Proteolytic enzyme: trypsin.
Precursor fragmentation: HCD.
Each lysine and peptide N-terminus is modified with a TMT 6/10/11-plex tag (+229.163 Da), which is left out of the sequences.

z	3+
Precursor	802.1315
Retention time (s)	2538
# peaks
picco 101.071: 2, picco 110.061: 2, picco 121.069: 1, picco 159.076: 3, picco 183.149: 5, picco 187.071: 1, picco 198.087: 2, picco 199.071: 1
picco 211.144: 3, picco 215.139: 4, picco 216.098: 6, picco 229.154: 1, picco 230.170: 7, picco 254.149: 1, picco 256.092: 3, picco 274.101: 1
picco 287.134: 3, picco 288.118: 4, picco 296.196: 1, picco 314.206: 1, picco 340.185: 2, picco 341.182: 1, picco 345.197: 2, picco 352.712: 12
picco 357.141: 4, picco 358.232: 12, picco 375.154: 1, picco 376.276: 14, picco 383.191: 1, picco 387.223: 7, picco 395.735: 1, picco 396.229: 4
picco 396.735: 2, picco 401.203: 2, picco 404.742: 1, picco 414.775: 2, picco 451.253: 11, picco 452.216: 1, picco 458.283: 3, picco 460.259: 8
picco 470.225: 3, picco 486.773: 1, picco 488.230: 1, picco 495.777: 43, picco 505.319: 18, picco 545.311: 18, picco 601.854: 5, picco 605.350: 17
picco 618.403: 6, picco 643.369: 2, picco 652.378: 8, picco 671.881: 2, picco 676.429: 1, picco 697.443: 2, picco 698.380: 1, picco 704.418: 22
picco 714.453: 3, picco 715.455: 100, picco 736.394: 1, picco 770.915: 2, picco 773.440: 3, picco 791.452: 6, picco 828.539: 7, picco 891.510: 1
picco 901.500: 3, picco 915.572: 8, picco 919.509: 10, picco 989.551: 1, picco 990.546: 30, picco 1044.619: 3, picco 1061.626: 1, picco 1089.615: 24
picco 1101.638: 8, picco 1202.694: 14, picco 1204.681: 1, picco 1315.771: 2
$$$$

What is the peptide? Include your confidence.
DLFVSQAVLTGESLPIEK [confident]

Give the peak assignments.
- y4, 715.455
- b7, 990.546
- b8, 1089.615
- b4, 704.418
- y2, 505.319
- b3, 605.350
- b9, 1202.694
- y1, 376.276
- y4^2+, 358.232
- b6, 919.509
- y6, 915.572
- y8, 1101.638
- cleaved tag, 230.170
- y5, 828.539
- b5, 791.452
- int. SQ, 216.098
- y3, 618.403
- int. LP-CO, 183.149
- int. LT, 215.139
- int. TGE, 288.118
- b2, 458.283
- b5-H2O, 773.440
- b6-H2O, 901.500
- y7, 1044.619
- int. LP, 211.144
- int. TG, 159.076
- int. SQA, 287.134
- y10, 1315.771
- b1, 345.197
- y5^2+, 414.775
- imm. Q, 101.071
- y4-H2O, 697.443
- int. PIE, 340.185
- int. SQ-H2O, 198.087
- int. LTGE, 401.203
- y15-H2O^2+, 891.510
- int. TGES, 375.154
- int. VLT-H2O, 296.196
- int. GE, 187.071
- int. VLT, 314.206
- a8, 1061.626